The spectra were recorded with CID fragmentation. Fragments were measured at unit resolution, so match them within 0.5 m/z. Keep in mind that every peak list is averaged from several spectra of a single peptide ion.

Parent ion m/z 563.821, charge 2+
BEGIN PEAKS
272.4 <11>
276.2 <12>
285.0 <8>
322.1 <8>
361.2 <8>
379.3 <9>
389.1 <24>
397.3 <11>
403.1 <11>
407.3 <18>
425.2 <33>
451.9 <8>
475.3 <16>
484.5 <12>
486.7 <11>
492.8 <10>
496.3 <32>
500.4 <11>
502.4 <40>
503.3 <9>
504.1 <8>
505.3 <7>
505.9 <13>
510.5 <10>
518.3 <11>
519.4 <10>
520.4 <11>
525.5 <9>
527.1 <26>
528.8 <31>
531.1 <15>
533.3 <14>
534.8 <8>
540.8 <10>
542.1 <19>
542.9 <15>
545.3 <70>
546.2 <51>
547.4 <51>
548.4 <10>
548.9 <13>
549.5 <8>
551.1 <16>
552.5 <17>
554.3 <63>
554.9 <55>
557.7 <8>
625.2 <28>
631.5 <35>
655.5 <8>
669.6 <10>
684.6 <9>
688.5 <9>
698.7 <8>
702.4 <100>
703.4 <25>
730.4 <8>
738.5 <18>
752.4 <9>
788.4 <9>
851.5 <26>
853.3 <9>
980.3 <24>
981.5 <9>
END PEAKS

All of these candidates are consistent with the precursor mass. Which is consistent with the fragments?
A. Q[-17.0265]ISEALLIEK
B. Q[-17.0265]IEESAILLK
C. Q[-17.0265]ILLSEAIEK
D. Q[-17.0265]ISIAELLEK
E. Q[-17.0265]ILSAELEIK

Answer: D

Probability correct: 0.99
Explained peaks: 702.4 is y6 | 554.9 is parent-H2O++ | 502.4 is y4 | 631.5 is y5 | 425.2 is b4 | 496.3 is b5 | 625.2 is b6 | 851.5 is b8 | 703.4 is y6 13C | 389.1 is y3 | 407.3 is b4-H2O | 738.5 is b7 | 276.2 is y2 | 397.3 is a4 | 503.3 is y4 13C | 451.9 is y8++